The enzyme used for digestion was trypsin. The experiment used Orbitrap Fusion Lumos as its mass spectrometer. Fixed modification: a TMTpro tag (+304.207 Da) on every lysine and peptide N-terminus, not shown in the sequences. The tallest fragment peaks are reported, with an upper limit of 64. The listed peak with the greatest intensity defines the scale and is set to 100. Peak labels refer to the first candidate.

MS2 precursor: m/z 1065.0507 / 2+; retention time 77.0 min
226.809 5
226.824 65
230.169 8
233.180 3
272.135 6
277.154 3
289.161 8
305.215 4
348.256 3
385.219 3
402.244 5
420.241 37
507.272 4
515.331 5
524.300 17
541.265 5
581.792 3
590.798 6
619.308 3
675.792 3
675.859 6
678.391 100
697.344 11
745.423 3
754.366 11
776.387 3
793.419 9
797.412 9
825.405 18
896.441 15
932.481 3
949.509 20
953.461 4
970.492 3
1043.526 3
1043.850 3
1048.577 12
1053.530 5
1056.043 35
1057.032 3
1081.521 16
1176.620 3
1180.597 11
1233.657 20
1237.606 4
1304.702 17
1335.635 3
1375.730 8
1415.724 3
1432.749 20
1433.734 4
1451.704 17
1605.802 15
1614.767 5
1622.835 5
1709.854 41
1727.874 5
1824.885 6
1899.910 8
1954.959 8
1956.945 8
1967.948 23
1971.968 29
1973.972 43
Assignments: y2-NH3 = 272.135, YL internal = 277.154, y2 = 289.161, whole tag = 305.215, y3-NH3 = 385.219, y3 = 402.244, b1 = 420.241, b2 = 507.272, y4 = 515.331, y5 = 678.391, b3 = 697.344, b4 = 754.366, y6-NH3 = 776.387, y6 = 793.419, a5 = 797.412, b5 = 825.405, b6 = 896.441, y8-NH3 = 932.481, y8 = 949.509, b7 = 953.461, y9 = 1048.577, a8 = 1053.530, prec-H2O++ = 1056.043, b8 = 1081.521, b9 = 1180.597, y11 = 1233.657, b10 = 1237.606, y12 = 1304.702, y13 = 1375.730, y14-NH3 = 1415.724, y14 = 1432.749, b12 = 1451.704, y15-NH3 = 1605.802, b13 = 1614.767, y15 = 1622.835, y16 = 1709.854
Leading candidate: DSW[+3.9949]GAAGQVGVDYLINR
Match confidence: 90%
Lower-ranked matches: none close
Cleavages seen: 15 of 16 | Measured neutral mass: 2128.087 Da | Order not shown by the fragments: N16-R17